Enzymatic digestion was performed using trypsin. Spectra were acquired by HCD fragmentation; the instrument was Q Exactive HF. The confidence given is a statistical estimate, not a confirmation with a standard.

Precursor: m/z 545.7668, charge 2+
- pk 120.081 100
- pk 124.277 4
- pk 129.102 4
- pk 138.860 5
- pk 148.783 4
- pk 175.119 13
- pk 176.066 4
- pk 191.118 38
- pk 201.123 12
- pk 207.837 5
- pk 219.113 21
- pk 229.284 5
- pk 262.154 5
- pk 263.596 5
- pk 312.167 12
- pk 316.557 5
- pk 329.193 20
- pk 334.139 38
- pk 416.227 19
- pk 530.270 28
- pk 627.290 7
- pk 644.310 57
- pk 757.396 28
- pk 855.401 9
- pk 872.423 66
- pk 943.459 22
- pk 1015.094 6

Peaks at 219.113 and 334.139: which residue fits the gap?
The separation is 115.026, consistent with aspartate (D) at residue mass 115.027.

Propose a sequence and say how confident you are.
FADLNNSPGR, probability 0.99

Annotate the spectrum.
120.08  immonium F
175.12  y1
191.12  a2
219.11  b2
312.17  y3-NH3
329.19  y3
334.14  b3
416.23  y4
530.27  y5
627.29  y6-NH3
644.31  y6
757.40  y7
855.40  y8-NH3
872.42  y8
943.46  y9

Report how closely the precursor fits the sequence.
m/z (calc) = 545.7674; error = -1.2 ppm.